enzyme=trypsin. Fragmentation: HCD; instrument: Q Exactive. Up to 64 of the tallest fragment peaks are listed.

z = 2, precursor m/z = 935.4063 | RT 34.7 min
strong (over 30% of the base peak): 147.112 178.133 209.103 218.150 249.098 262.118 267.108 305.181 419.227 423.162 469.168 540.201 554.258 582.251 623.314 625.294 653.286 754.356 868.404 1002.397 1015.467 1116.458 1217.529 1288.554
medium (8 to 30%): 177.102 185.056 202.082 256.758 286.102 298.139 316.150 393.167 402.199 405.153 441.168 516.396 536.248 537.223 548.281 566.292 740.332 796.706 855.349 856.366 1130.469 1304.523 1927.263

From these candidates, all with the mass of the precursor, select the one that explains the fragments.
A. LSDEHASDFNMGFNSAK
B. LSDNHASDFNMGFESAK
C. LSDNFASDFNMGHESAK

Option A.

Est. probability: 99%
Peaks accounted for: y1 (147.112); y2 (218.150); y3 (305.181); y4 (419.227); y5 (566.292); y6 (623.314); y7 (754.356); y8 (868.404); y9 (1015.467); y11 (1217.529); y12 (1288.554); b3 (316.150); b5 (582.251); b6 (653.286); b7 (740.332); b8 (855.349); b10 (1116.458); b12 (1304.523); y4-NH3 (402.199); y5-H2O (548.281); b3-H2O (298.139); a5 (554.258); a6 (625.294); int. NS (202.082); int. HA (209.103); int. EH-H2O (249.098); int. FN (262.118); int. EH (267.108); int. SDEH (469.168)